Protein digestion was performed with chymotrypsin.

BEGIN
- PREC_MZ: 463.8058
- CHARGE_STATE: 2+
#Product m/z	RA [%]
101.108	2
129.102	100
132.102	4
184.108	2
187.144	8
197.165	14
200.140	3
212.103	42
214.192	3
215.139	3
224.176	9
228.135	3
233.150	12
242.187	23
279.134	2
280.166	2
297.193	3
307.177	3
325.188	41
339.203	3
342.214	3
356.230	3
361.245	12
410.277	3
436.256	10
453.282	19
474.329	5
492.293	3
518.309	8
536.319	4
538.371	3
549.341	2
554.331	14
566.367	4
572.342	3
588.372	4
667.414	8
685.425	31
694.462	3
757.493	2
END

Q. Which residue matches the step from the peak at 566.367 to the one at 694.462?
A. With a residue mass of 128.095, lysine (K) matches the gap of 128.095.

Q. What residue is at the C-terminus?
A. Leucine or isoleucine, symbol L/I.

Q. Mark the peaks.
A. 132.102: y1 | 233.150: y2 | 361.245: y3 | 474.329: y4 | 588.372: y5 | 685.425: y6 | 242.187: b2 | 453.282: b4 | 566.367: b5 | 694.462: b6 | 215.139: y2-H2O | 667.414: y6-H2O | 224.176: b2-H2O | 436.256: b4-NH3 | 549.341: b5-NH3 | 101.108: a1 | 214.192: a2 | 538.371: a5 | 325.188: LPN internal | 356.230: NLK internal | 554.331: PNLKT internal

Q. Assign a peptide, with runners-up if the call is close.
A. KLPNLKTL - 0.99

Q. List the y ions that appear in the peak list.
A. y1, y2, y3, y4, y5 and y6.